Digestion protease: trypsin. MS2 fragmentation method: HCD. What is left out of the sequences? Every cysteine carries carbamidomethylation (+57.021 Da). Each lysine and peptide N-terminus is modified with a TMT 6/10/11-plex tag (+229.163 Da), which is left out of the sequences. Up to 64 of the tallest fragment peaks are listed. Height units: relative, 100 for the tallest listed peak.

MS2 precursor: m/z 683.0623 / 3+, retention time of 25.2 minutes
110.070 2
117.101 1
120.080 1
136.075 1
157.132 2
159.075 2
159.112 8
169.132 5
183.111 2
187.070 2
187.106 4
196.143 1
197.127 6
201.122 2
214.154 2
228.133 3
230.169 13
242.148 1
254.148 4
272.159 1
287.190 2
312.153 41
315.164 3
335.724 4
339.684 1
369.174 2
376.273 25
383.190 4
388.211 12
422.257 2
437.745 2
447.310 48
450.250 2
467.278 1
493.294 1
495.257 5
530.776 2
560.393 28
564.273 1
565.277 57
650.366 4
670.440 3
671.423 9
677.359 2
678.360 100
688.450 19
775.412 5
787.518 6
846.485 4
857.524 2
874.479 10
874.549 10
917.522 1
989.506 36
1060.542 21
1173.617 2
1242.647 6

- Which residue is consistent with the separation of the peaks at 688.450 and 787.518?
  gap=99.068; residue=valine (V); residue mass=99.068

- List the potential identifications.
  GYDLPVDAISVQLAK (99%)

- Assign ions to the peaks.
  Imm-Y at 136.08 | int. DA-CO at 159.08 | int. SV-CO at 159.11 | int. PV-CO at 169.13 | int. IS-H2O at 183.11 | int. DA at 187.07 | int. SV at 187.11 | int. PV at 197.13 | int. IS at 201.12 | int. QL-CO at 214.15 | int. VQ at 228.13 | intact tag at 230.17 | int. QL at 242.15 | int. AIS-H2O at 254.15 | int. AIS at 272.16 | b1 at 287.19 | int. PVD at 312.15 | int. SVQ at 315.16 | y1 at 376.27 | int. PVDA at 383.19 | a2 at 422.26 | y2 at 447.31 | b2 at 450.25 | y3 at 560.39 | b3 at 565.28 | a4 at 650.37 | y4-H2O at 670.44 | y4-NH3 at 671.42 | b4 at 678.36 | y4 at 688.45 | b5 at 775.41 | y5 at 787.52 | a6 at 846.49 | y6-NH3 at 857.52 | b6 at 874.48 | y6 at 874.55 | b7 at 989.51 | b8 at 1060.54 | b9 at 1173.62 | b10-H2O at 1242.65